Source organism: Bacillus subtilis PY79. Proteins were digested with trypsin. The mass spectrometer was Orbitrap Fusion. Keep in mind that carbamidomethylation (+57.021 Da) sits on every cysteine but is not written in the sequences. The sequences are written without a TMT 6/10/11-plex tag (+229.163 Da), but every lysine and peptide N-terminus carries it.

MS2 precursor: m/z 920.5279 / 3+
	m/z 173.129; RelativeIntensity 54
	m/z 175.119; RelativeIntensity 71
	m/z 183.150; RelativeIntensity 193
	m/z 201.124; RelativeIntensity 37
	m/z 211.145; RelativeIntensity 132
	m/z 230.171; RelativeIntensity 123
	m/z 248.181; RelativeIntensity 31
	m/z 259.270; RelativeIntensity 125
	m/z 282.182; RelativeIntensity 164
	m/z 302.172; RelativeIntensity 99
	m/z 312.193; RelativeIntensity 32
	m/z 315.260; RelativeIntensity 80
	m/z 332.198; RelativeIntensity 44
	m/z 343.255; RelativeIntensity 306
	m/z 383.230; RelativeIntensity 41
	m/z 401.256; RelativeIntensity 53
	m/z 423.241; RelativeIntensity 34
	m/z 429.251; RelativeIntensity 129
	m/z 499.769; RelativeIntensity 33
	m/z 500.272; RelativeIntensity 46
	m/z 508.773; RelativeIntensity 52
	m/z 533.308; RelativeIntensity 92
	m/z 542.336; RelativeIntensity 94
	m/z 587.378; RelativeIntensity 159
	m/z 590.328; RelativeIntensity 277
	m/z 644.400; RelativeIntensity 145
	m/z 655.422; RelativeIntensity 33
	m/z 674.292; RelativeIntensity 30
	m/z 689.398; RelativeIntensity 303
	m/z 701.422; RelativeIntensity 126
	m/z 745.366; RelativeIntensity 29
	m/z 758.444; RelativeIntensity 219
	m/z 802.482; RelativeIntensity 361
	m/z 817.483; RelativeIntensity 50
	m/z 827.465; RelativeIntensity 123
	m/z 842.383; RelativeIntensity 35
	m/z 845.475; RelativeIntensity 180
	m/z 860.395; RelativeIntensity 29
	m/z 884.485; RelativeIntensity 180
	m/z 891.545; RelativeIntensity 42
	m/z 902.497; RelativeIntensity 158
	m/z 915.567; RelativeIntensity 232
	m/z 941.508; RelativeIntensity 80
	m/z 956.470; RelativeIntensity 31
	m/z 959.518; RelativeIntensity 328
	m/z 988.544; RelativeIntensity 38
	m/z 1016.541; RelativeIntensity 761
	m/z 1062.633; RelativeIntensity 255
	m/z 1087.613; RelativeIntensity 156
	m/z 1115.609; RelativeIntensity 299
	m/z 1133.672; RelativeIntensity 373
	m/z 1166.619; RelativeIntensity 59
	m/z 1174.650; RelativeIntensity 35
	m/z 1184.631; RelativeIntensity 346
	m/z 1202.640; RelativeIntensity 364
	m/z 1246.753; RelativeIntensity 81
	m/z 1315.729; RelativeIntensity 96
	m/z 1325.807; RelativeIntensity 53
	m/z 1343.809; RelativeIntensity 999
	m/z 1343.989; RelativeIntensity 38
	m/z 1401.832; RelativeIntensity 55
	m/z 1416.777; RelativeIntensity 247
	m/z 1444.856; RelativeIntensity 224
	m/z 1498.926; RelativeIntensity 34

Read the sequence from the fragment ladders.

In neutral form, the 3+ precursor at m/z 920.5279 has a mass of 2758.562 Da.

y ladder from the C-terminus, baseline water + proton = 19.018:
y1 175.119: +156.101 = R
y(n) 533.308: +358.189 = an unresolved gap
y(n) 590.328: +57.020 = G
y(n) 689.398: +99.070 = V
y(n) 802.482: +113.084 = L/I
y(n) 915.567: +113.085 = L/I
y(n) 1062.633: +147.066 = F
y(n) 1133.672: +71.039 = A
y(n) 1246.753: +113.081 = L/I
y(n) 1343.809: +97.056 = P
y(n) 1444.856: +101.047 = T
Remainder from the last y ion to MH+: 1314.71 = an unresolved gap

The b ions, taken from the N-terminus, build up from a proton (1.007):
b1 343.255: +342.248 = L/I with the terminal +229.16
b3 587.378: +244.123 = a gap consistent with F + P, or L/I + M
b4 644.400: +57.022 = G
b5 701.422: +57.022 = G
b6 758.444: +57.022 = G
b7 845.475: +87.031 = S
b8 902.497: +57.022 = G
b9 959.518: +57.021 = G
b10 1016.541: +57.023 = G
b11 1115.609: +99.068 = V
b12 1202.640: +87.031 = S
b13 1315.729: +113.089 = L/I
b14 1416.777: +101.048 = T

That gives L[244.123]GGGSGGGVSLTPLAFLLVG[358.189]R; these steps do not settle the rest. Any L could be I.

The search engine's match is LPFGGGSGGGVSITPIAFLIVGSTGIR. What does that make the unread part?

244.123 Da is PF, whose residues add up to 244.121.
358.189 Da is STGI, whose residues add up to 358.185.
Total: 2758.558 Da calculated, 2758.562 Da from the precursor.

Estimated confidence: near certain
Peak annotations: 173.129 = int(SI-CO) | 175.119 = y1 | 183.150 = int(PI-CO) | 201.124 = int(SI) | 211.145 = int(PI) | 230.171 = cleaved tag | 282.182 = int(PIA) | 302.172 = int(SIT) | 312.193 = int(ITP) | 315.260 = a1 | 332.198 = int(IAF) | 343.255 = b1 | 383.230 = int(TPIA) | 429.251 = y4-NH3 | 533.308 = y5 | 542.336 = int(PIAFL) | 587.378 = b3 | 590.328 = y6 | 644.400 = b4 | 655.422 = int(PIAFLI) | 689.398 = y7 | 701.422 = b5 | 758.444 = b6 | 802.482 = y8 | 817.483 = a7 | 827.465 = b7-H2O | 845.475 = b7 | 884.485 = b8-H2O | 902.497 = b8 | 915.567 = y9 | 941.508 = b9-H2O | 959.518 = b9 | 988.544 = a10 | 1016.541 = b10 | 1062.633 = y10 | 1087.613 = a11 | 1115.609 = b11 | 1133.672 = y11 | 1174.650 = a12 | 1184.631 = b12-H2O | 1202.640 = b12 | 1246.753 = y12 | 1315.729 = b13 | 1325.807 = y13-H2O | 1343.809 = y13 | 1416.777 = b14 | 1444.856 = y14